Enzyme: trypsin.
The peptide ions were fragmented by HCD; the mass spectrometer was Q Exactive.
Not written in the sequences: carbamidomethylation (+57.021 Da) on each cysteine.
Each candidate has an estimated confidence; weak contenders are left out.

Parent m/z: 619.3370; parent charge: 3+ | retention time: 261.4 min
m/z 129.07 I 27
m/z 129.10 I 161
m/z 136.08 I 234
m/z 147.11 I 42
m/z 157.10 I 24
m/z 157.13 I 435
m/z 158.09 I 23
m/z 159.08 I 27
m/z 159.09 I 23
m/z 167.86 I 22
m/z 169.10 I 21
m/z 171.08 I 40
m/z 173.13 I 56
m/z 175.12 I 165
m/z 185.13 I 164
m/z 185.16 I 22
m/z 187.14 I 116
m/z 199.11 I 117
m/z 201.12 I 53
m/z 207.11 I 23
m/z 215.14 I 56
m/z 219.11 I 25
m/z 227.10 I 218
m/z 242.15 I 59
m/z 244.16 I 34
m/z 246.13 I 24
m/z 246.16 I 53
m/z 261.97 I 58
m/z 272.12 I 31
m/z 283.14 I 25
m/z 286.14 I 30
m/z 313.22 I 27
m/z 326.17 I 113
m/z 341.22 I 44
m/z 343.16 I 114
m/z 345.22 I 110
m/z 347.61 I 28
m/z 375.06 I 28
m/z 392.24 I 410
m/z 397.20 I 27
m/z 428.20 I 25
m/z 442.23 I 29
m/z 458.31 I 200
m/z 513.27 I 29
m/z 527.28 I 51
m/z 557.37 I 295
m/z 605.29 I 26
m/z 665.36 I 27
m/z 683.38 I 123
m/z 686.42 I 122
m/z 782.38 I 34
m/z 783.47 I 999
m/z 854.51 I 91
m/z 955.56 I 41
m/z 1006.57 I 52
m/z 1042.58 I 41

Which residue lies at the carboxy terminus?
Arginine (R).

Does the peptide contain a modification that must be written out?
No, none.

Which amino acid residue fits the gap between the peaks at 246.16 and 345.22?
A difference of 99.06 is observed; it matches valine (V), residue mass 99.07.

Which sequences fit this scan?
AIGVDAVGMSTAPEVIVAR (almost certain, 99%)

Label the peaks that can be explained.
int GV-CO = 129.10 | int GV = 157.10 | a2 = 157.13 | y1-NH3 = 158.09 | int AP = 169.10 | y1 = 175.12 | b2 = 185.13 | int PE-CO = 199.11 | int PE = 227.10 | b3 = 242.15 | y2 = 246.16 | int GVD = 272.12 | int VDA = 286.14 | a4 = 313.22 | int PEV = 326.17 | b4 = 341.22 | int GVDA = 343.16 | y3 = 345.22 | y7++ = 392.24 | int APEV = 397.20 | y4 = 458.31 | b6 = 527.28 | y5 = 557.37 | y13++ = 665.36 | b8 = 683.38 | y6 = 686.42 | y7 = 783.47 | y8 = 854.51 | y9 = 955.56 | y10 = 1042.58

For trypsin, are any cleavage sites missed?
Zero.